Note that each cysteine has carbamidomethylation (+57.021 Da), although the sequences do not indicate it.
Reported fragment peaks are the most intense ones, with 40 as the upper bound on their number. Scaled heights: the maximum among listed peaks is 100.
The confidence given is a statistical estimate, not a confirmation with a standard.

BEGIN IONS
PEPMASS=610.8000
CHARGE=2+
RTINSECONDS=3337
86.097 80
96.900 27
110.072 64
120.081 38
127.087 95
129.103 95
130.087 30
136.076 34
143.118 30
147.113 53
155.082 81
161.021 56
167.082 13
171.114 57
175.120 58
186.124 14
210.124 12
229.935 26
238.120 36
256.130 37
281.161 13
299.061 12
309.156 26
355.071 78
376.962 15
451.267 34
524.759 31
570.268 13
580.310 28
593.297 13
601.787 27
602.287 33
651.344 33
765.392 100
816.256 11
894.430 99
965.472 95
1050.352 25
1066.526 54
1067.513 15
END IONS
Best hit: GPTAENAEYLR, probability 99%
Calculated monoisotopic mass: 1219.5833 Da | Matched intensity: 56% | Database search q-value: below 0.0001 | Organism: Mus musculus | Observed mass: 1219.585 Da | Order taken from the database: G1-P2, Y9-L10
Fragment annotation: Imm-L/I (86.097); a2 (127.087); Imm-Y (136.076); b2 (155.082); y1 (175.120); b3-H2O (238.120); b3 (256.130); b4-H2O (309.156); y3 (451.267); y9-H2O(2+) (524.759); y4 (580.310); precursor-NH3(2+) (602.287); y5 (651.344); y6 (765.392); y7 (894.430); y8 (965.472); y9 (1066.526)

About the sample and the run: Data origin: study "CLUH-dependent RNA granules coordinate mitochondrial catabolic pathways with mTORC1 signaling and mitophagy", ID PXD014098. The material is from Mus musculus. Cleaved with trypsin. The fragmentation method was HCD, and the measurements were made on Q Exactive.